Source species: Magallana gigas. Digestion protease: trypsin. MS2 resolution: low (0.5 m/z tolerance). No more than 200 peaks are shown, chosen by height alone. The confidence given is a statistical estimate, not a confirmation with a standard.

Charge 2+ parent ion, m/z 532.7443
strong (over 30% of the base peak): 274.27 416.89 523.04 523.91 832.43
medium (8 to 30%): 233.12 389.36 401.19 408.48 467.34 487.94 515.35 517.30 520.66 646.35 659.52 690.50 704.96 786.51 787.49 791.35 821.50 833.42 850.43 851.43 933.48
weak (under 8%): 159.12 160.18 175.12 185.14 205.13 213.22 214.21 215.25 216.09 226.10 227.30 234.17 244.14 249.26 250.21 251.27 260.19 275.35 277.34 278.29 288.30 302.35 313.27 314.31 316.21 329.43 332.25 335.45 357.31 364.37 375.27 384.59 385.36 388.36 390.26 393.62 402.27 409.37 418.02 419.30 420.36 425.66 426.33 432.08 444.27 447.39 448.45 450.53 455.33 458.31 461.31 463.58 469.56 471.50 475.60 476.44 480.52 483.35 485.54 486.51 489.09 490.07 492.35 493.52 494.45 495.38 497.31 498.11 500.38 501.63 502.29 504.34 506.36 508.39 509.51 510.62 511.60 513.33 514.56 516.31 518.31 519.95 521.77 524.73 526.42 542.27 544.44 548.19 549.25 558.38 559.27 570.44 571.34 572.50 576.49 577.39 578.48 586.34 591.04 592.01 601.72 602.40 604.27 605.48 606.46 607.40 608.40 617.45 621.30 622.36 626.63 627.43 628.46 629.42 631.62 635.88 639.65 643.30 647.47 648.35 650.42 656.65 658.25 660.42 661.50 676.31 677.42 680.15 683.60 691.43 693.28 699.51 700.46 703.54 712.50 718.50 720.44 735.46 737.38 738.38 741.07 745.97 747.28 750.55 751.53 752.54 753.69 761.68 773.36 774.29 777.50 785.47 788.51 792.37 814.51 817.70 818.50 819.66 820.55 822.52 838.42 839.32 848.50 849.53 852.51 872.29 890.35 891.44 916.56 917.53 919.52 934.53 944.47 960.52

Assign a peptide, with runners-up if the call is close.
- MTWEQDVR, probability 0.99

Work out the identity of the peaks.
523.91 = prec-H2O++ | 832.43 = y6 | 416.89 = y6++ | 274.27 = y2 | 791.35 = b6 | 646.35 = y5 | 833.42 = y6 isotope | 517.30 = y4 | 467.34 = y7++ | 233.12 = b2 | 933.48 = y7 | 389.36 = y3 | 401.19 = b3-H2O | 647.47 = y5 isotope | 205.13 = a2 | 792.37 = b6 isotope | 175.12 = y1 | 548.19 = b4 | 934.53 = y7 isotope | 518.31 = y4 isotope | 676.31 = b5 | 890.35 = b7 | 390.26 = y3 isotope | 773.36 = b6-H2O | 419.30 = b3 | 159.12 = immonium W | 549.25 = b4 isotope | 658.25 = b5-H2O | 677.42 = b5 isotope | 891.44 = b7 isotope | 402.27 = b3-H2O isotope

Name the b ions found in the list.
b2, b3, b4, b5, b6 and b7.

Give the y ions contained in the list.
y1, y2, y3, y4, y5, y6 and y7.

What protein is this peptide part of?
protein-tyrosine-phosphatase (A0A8W8MWQ6), residues 125 to 132 (other genes whose proteins hold it: 2).